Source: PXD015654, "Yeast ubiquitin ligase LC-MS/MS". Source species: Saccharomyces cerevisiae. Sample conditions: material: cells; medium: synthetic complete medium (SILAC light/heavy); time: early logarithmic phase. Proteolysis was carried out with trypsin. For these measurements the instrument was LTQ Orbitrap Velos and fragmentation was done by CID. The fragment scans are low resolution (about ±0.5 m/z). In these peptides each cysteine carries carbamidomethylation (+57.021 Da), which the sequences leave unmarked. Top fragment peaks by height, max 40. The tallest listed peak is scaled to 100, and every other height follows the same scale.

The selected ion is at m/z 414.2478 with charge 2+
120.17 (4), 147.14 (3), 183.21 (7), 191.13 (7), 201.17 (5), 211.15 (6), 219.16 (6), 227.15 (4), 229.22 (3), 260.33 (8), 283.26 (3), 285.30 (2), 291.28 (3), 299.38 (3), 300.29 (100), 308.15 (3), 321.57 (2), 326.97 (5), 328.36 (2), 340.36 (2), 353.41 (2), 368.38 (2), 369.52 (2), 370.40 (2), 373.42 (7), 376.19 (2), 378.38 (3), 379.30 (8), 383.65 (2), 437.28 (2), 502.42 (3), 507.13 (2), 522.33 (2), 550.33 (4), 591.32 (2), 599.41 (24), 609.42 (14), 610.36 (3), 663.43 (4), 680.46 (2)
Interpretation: none found
Measured neutral mass: 826.481 Da